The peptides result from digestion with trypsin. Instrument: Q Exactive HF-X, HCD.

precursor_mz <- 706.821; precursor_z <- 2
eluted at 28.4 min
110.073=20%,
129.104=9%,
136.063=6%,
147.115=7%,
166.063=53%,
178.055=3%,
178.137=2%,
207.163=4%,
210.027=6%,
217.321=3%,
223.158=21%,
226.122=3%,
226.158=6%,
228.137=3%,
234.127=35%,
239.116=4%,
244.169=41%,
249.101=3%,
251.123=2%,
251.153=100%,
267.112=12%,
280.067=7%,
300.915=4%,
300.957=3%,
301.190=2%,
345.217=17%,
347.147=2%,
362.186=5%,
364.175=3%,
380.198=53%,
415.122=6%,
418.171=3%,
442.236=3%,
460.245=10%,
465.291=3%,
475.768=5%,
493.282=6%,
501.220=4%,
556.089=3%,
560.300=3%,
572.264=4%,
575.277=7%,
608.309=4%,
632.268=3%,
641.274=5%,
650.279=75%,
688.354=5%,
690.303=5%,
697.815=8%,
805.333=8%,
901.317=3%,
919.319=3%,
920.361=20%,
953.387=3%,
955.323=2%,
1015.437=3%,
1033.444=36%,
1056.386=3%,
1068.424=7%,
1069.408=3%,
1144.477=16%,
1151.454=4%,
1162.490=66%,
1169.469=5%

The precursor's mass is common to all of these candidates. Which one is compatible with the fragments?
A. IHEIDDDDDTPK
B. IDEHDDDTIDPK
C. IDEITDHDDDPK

A
Matched b and y ion counts: 17 for A, 5 for B and 4 for C.

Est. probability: 99%
Annotated peaks:
110.073,immonium H
129.104,y1-H2O
147.115,y1
223.158,a2
226.158,y2-H2O
239.116,internal HE-CO
244.169,y2
249.101,internal HE-H2O
251.153,b2
267.112,internal HE
345.217,y3
362.186,b3-H2O
380.198,b3
442.236,y4-H2O
460.245,y4
465.291,a4
493.282,b4
575.277,y5
608.309,b5
641.274,y11-H2O^2
650.279,y11^2
690.303,y6
697.815,precursor-H2O^2
805.333,y7
920.361,y8
1015.437,y9-H2O
1033.444,y9
1068.424,b9
1144.477,y10-H2O
1151.454,b10-H2O
1162.490,y10
1169.469,b10